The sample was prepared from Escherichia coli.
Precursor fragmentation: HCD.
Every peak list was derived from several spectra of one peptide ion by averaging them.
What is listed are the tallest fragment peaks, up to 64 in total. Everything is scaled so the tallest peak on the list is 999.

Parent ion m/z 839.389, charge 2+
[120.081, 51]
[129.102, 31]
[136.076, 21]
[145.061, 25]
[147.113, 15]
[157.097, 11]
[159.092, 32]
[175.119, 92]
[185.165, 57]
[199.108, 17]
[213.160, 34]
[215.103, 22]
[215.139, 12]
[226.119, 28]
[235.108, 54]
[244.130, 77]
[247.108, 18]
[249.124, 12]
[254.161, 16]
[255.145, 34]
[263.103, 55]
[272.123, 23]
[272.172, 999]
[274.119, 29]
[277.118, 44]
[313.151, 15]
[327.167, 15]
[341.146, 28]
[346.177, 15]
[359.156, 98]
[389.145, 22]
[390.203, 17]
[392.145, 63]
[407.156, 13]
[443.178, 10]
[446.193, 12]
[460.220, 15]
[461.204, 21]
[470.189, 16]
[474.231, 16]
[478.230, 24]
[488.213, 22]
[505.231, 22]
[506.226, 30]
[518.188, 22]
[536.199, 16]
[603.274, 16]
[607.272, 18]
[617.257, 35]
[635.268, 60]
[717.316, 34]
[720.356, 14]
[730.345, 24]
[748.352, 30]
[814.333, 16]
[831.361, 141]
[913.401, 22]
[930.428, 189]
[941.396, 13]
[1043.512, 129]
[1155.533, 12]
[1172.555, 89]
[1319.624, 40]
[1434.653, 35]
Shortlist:
* SGVDFEIVNNESDPR 0.99
Modified residues: none | Elemental formula: C70H108N20O28 | Calculated mass: 1676.7642 Da | Backbone bonds with an ion: 12 of 14 | Stretches of unproven order: S1-G2, S12-D13
Peak annotations: {"y1": 175.119, "y2": 272.172, "y4": 474.231, "y5": 603.274, "y6": 717.316, "y7": 831.361, "y8": 930.428, "y9": 1043.512, "y10": 1172.555, "y11": 1319.624, "y12": 1434.653, "b2": 145.061, "b3": 244.130, "b4": 359.156, "b5": 506.226, "b6": 635.268, "b7": 748.352, "y2-H2O": 254.161, "y2-NH3": 255.145, "y7-NH3": 814.333, "y8-NH3": 913.401, "y10-NH3": 1155.533, "b3-H2O": 226.119, "b4-H2O": 341.146, "b5-H2O": 488.213, "b6-H2O": 617.257, "b7-H2O": 730.345, "a5": 478.230, "a6": 607.272, "a7": 720.356, "internal-GV-CO": 129.102, "internal-GV": 157.097, "internal-IV-CO": 185.165, "internal-IV": 213.160, "internal-VD": 215.103, "internal-DF-CO": 235.108, "internal-FE-CO": 249.124, "internal-DF": 263.103, "internal-GVD": 272.123, "internal-FE": 277.118, "internal-FEI": 390.203, "internal-DFE": 392.145, "internal-DFEI": 505.231, "F immonium": 120.081}